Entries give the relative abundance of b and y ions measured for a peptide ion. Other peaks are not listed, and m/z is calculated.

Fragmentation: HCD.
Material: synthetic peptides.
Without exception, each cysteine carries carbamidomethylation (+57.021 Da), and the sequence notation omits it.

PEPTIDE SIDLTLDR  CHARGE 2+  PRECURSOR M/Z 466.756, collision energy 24
<pre>
175.119;31 "y1"
201.123;253 "b2"
252.642;1 "y4(2+)"
290.146;17 "y2"
309.184;1 "y5(2+)"
316.150;167 "b3"
366.698;1 "y6(2+)"
403.230;60 "y3"
423.240;8 "y7(2+)"
429.234;13 "b4"
504.278;206 "y4"
530.282;9 "b5"
617.362;152 "y5"
732.389;999 "y6"
758.393;1 "b7"
845.473;4 "y7"
</pre>

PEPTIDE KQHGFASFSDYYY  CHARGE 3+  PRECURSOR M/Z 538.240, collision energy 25
<pre>
182.081;999 "y1"
335.177;7 "b6(2+)"
345.145;187 "y2"
378.693;8 "b7(2+)"
394.220;11 "b3"
452.227;10 "b8(2+)"
495.743;30 "b9(2+)"
508.208;8 "y3"
553.257;568 "b10(2+)"
598.310;8 "b5"
634.788;966 "b11(2+)"
669.347;25 "b6"
716.320;632 "b12(2+)"
756.379;15 "b7"
903.447;15 "b8"
1105.506;70 "b10"
1268.569;64 "b11"
</pre>

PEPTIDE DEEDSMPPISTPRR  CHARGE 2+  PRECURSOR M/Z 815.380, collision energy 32
<pre>
175.119;205 "y1"
245.077;128 "b2"
374.119;45 "b3"
413.748;108 "y7(2+)"
428.273;27 "y3"
462.275;743 "y8(2+)"
489.146;32 "b4"
527.795;120 "y9(2+)"
529.320;27 "y4"
571.311;999 "y10(2+)"
576.178;142 "b5"
628.824;166 "y11(2+)"
693.346;221 "y12(2+)"
757.867;736 "y13(2+)"
826.489;110 "y7"
923.542;424 "y8"
1455.642;32 "b13"
</pre>

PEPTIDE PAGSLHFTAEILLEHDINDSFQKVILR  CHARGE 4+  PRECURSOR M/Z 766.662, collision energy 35
<pre>
169.097;197 "b2"
175.119;477 "y1"
226.119;146 "b3"
288.203;216 "y2"
313.151;169 "b4"
314.729;116 "y5(2+)"
355.685;47 "b7(2+)"
378.758;62 "y6(2+)"
401.287;559 "y3"
406.208;213 "b8(2+)"
426.235;108 "b5"
441.727;121 "b9(2+)"
452.292;126 "y7(2+)"
495.808;531 "y8(2+)"
500.355;906 "y4"
506.248;371 "b10(2+)"
528.955;228 "y13(3+)"
553.322;41 "y9(2+)"
562.790;196 "b11(2+)"
563.294;457 "b6"
571.969;89 "y14(3+)"
609.664;160 "y15(3+)"
610.343;235 "y10(2+)"
619.332;36 "b12(2+)"
628.450;658 "y5"
647.358;203 "y16(3+)"
666.885;173 "y11(2+)"
685.053;101 "y17(3+)"
710.362;339 "b7"
724.399;355 "y12(2+)"
756.509;509 "y6"
785.429;204 "y20(3+)"
792.928;999 "y13(2+)"
811.410;189 "b8"
834.451;65 "y21(3+)"
857.450;703 "y14(2+)"
866.439;106 "b16(2+)"
882.447;270 "b9"
903.577;198 "y7"
913.992;808 "y15(2+)"
922.981;82 "b17(2+)"
970.534;608 "y16(2+)"
980.002;71 "b18(2+)"
990.609;283 "y8"
1011.489;666 "b10"
1027.076;252 "y17(2+)"
1037.516;122 "b19(2+)"
1091.597;192 "y18(2+)"
1105.636;130 "y9"
1124.573;217 "b11"
1127.115;200 "y19(2+)"
1177.639;253 "y20(2+)"
1219.679;325 "y10"
1237.658;90 "b12"
1251.174;171 "y21(2+)"
1332.763;206 "y11"
1447.790;184 "y12"
1584.849;88 "y13"
1713.892;52 "y14"
</pre>